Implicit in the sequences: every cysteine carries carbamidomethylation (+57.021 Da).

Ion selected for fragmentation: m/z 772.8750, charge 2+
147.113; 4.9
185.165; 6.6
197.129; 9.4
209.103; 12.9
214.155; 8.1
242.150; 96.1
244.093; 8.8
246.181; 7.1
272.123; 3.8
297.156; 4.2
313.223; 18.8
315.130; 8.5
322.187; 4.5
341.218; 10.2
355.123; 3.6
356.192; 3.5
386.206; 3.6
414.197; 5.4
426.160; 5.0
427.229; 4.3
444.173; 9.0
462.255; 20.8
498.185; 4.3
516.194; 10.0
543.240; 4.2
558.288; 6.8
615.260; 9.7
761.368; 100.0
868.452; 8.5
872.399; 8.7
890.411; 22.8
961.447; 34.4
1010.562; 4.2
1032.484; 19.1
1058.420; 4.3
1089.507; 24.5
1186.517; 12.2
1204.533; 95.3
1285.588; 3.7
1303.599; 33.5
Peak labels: 147.113 y1 | 246.181 y2 | 462.255 y4 | 761.368 y7 | 890.411 y8 | 961.447 y9 | 1032.484 y10 | 1089.507 y11 | 1204.533 y12 | 1303.599 y13 | 242.150 b3 | 341.218 b4 | 872.399 y8-18 | 1186.517 y12-18 | 1285.588 y13-18 | 214.155 a3 | 313.223 a4 | 244.093 N(deam)GA internal | 272.123 VN(deam)G internal | 315.130 N(deam)GAA internal | 516.194 PSDSE internal | 615.260 PSDSEV internal
ID: AGIVN(deam)GAAEPSDSEVK (very high)
PTMs: deamidation on N5; Elemental formula: C64H105N17O27; Error: -0.7 ppm; Share of listed intensity explained: 84%; Bond coverage: 10 of 15; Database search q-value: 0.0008; Neutral mass: 1543.735 Da; Residues whose order the peaks leave open: A1-I3, P10-D12, S13-E14

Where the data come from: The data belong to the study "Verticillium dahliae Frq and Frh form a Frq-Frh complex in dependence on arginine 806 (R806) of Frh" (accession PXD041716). Sample: Verticillium dahliae JR2. Cleavage enzyme: trypsin. Mass spectrometer: Q Exactive HF. The software merged each recognised isotope cluster into one peak at charge 1.